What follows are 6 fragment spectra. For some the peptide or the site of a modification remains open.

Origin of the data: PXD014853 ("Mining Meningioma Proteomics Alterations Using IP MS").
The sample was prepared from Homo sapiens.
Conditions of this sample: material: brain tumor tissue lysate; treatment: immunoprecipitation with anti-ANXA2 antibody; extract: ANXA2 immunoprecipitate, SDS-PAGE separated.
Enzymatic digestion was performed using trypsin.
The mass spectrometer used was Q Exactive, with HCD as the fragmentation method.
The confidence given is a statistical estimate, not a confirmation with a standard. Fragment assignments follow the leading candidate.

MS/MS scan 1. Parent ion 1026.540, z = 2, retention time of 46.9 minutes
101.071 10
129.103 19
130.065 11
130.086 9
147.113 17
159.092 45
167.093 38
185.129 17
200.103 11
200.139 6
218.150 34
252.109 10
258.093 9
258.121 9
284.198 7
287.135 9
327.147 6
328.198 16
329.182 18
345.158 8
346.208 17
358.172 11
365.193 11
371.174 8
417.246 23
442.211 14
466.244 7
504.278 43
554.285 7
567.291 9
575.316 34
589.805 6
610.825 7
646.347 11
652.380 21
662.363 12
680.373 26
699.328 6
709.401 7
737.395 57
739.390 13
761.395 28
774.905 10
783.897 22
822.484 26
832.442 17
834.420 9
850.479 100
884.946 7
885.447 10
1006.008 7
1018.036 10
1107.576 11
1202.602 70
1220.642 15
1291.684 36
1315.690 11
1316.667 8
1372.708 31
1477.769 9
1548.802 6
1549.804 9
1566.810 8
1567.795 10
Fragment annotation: 147.113 -> y(1), 218.150 -> y(2), 346.208 -> y(3), 417.246 -> y(4), 504.278 -> y(5), 575.316 -> y(6), 761.395 -> y(7), 1202.602 -> y(11), 1315.690 -> y(12), 1372.708 -> y(13), 783.897 -> y(14)++, 834.420 -> y(15)++, 884.946 -> y(16)++, 185.129 -> b(2), 284.198 -> b(3), 680.373 -> b(6), 737.395 -> b(7), 850.479 -> b(8), 554.285 -> b(10)++, 1220.642 -> b(11), 610.825 -> b(11)++, 1291.684 -> b(12), 646.347 -> b(12)++, 1477.769 -> b(13), 739.390 -> b(13)++, 1548.802 -> b(14), 774.905 -> b(14)++, 129.103 -> y(1)-H2O, 130.086 -> y(1)-NH3, 200.139 -> y(2)-H2O, 328.198 -> y(3)-H2O, 329.182 -> y(3)-NH3, 662.363 -> b(6)-H2O, 652.380 -> a(6), 709.401 -> a(7), 822.484 -> a(8), 1018.036 -> precursor-NH3++, 200.103 -> internal AQ, 252.109 -> internal H(+57.02)G, 258.093 -> internal PC(+57.02), 287.135 -> internal SAQ, 345.158 -> internal C(+57.02)LA, 358.172 -> internal ASAQ, 365.193 -> internal H(+57.02)GL, 371.174 -> internal LPC(+57.02), 442.211 -> internal PC(+57.02)LA, 466.244 -> internal TH(+57.02)GL, 699.328 -> internal PC(+57.02)LAWA, 101.071 -> imm Q, 159.092 -> imm W, 885.447 -> y(16)++ iso1, 1549.804 -> b(14) iso1
Leading candidate: LAVTTH(+57.02)GLPC(+57.02)LAWASAQAK
Conf.: 90%
Molecular formula: C91H146N26O26S
Protein: Prothrombin (F2, P00734)

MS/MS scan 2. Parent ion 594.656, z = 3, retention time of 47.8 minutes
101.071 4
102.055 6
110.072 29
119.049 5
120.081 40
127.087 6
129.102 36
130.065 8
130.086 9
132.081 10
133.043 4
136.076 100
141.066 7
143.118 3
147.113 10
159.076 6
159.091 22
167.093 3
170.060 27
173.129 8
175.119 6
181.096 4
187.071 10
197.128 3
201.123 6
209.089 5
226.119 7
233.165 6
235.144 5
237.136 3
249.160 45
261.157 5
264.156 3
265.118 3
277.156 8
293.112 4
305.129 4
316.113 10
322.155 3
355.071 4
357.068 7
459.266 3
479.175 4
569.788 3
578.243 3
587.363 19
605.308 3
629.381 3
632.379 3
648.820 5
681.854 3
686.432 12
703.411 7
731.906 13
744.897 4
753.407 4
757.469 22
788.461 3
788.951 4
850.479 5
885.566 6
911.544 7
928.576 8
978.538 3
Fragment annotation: 147.113 -> y(1), 587.363 -> y(5), 686.432 -> y(6), 757.469 -> y(7), 885.566 -> y(8), 731.906 -> y(13)++, 129.102 -> y(1)-H2O, 130.086 -> y(1)-NH3, 316.113 -> internal GEE, 479.175 -> internal GEEY, 102.055 -> imm E, 136.076 -> imm Y
Leading candidate: (+43.01)-YLGEEYVKAVGNLRK
Conf.: 25%
Lower-ranked matches: YLGEEYVK(+43.01)AVGNLRK, probability 10%
These differ only in where the modification sits.

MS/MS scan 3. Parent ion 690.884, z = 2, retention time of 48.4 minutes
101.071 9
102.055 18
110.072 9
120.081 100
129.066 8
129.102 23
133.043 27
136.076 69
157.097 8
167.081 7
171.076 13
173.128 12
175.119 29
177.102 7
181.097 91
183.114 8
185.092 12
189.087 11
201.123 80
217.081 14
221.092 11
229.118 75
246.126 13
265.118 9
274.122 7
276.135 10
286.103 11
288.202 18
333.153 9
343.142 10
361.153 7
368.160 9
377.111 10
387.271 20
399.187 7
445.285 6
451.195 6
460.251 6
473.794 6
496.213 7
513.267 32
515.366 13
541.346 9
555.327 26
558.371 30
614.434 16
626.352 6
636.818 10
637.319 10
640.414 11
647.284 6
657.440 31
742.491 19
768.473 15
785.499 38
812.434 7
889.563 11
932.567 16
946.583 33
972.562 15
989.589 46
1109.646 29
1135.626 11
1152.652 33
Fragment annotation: no assignments
Leading candidate: not identified

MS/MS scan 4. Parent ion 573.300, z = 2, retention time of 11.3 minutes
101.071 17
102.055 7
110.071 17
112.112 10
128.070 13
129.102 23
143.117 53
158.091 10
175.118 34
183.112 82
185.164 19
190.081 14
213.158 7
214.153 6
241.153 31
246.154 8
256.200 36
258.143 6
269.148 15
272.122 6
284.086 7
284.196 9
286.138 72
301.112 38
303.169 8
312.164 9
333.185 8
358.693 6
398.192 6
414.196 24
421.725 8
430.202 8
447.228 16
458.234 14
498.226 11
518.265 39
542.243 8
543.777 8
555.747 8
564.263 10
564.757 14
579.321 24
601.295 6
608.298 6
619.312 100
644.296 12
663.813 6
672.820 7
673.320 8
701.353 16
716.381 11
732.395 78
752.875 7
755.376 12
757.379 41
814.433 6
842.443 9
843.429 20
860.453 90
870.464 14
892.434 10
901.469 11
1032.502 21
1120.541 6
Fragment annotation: 175.118 -> y(1), 246.154 -> y(2), 333.185 -> y(3), 447.228 -> y(4), 518.265 -> y(5), 619.312 -> y(6), 732.395 -> y(7), 860.453 -> y(8), 1032.502 -> y(9), 286.138 -> b(2), 414.196 -> b(3), 158.091 -> y(1)-NH3, 430.202 -> y(4)-NH3, 842.443 -> y(8)-H2O, 843.429 -> y(8)-NH3, 421.725 -> y(8)-H2O++, 258.143 -> a(2), 301.112 -> internal D(+57.02)Q, 101.071 -> imm Q
Leading candidate: LD(+57.02)QLTANSAR
Conf.: 75%
Lower-ranked matches: (+57.02)-LDQLTANSAR, probability 15%
These differ only in where the modification sits.
Protein: Glial fibrillary acidic protein (GFAP, P14136)

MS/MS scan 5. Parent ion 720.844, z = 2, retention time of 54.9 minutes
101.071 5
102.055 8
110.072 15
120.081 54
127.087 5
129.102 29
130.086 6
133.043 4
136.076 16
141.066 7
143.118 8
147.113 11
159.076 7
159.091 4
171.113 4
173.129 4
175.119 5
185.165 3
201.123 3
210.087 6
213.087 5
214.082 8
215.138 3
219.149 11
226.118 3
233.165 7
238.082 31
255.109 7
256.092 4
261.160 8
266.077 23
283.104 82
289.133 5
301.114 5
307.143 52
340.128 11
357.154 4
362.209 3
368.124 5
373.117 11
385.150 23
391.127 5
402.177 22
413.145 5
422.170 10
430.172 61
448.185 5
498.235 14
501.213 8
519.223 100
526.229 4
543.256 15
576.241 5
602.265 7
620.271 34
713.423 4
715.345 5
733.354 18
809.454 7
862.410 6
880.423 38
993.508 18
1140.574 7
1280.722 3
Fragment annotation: 147.113 -> y(1), 307.143 -> y(2), 422.170 -> y(3), 519.223 -> y(4), 620.271 -> y(5), 733.354 -> y(6), 880.423 -> y(7), 993.508 -> y(8), 1140.574 -> y(9), 301.114 -> b(2), 448.185 -> b(3), 129.102 -> y(1)-H2O, 130.086 -> y(1)-NH3, 289.133 -> y(2)-H2O, 501.213 -> y(4)-H2O, 602.265 -> y(5)-H2O, 715.345 -> y(6)-H2O, 862.410 -> y(7)-H2O, 283.104 -> b(2)-H2O, 430.172 -> b(3)-H2O, 543.256 -> b(4)-H2O, 159.076 -> a(1), 213.087 -> internal PD, 215.138 -> internal LT, 233.165 -> internal FL-CO, 261.160 -> internal FL, 362.209 -> internal FLT, 373.117 -> internal PDC(+57.02), 120.081 -> imm F, 133.043 -> imm C(cam)
Leading candidate: E(+57.02)NFLFLTPDC(+57.02)K
Conf.: 45%
Lower-ranked matches: (+57.02)-ENFLFLTPDC(+57.02)K, probability 20%
These differ only in where the modification sits.

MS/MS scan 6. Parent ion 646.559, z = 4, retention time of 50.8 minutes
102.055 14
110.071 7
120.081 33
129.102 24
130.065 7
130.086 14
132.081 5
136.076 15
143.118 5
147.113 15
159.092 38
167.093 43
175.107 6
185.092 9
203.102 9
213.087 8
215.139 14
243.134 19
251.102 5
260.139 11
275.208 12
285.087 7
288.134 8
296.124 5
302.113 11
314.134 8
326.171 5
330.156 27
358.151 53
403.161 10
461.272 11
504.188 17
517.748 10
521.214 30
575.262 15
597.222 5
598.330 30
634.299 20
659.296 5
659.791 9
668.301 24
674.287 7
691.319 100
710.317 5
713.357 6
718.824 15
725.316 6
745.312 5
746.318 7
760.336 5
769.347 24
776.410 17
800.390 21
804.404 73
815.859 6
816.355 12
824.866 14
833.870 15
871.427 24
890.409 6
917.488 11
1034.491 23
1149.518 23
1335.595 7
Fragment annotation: 147.113 -> y(1), 275.208 -> y(2), 461.272 -> y(4), 598.330 -> y(5), 713.357 -> y(6), 800.390 -> y(7), 871.427 -> y(8), 1034.491 -> y(9), 517.748 -> y(9)++, 1149.518 -> y(10), 575.262 -> y(10)++, 1335.595 -> y(11), 668.301 -> y(11)++, 718.824 -> y(12)++, 769.347 -> y(13)++, 833.870 -> y(14)++, 890.409 -> y(15)++, 358.151 -> b(2), 521.214 -> b(3), 634.299 -> b(4), 691.319 -> b(5), 804.404 -> b(6), 917.488 -> b(7), 129.102 -> y(1)-H2O, 130.086 -> y(1)-NH3, 659.296 -> y(11)-H2O++, 659.791 -> y(11)-NH3++, 710.317 -> y(12)-NH3++, 760.336 -> y(13)-H2O++, 824.866 -> y(14)-H2O++, 167.093 -> a(1), 330.156 -> a(2), 776.410 -> a(6), 175.107 -> internal TT-CO, 185.092 -> internal TT-H2O, 203.102 -> internal TT, 215.139 -> internal IE-CO, 243.134 -> internal IE, 260.139 -> internal TW-CO, 288.134 -> internal TW, 302.113 -> internal WD, 403.161 -> internal TWD, 102.055 -> imm E, 110.071 -> imm H, 136.076 -> imm Y, 159.092 -> imm W
Leading candidate: (+57.02)-HYYIGIIETTWDYASDHGEKK
Conf.: 40%
Lower-ranked matches: H(+57.02)YYIGIIETTWDYASDHGEKK, probability 35%
These differ only in where the modification sits.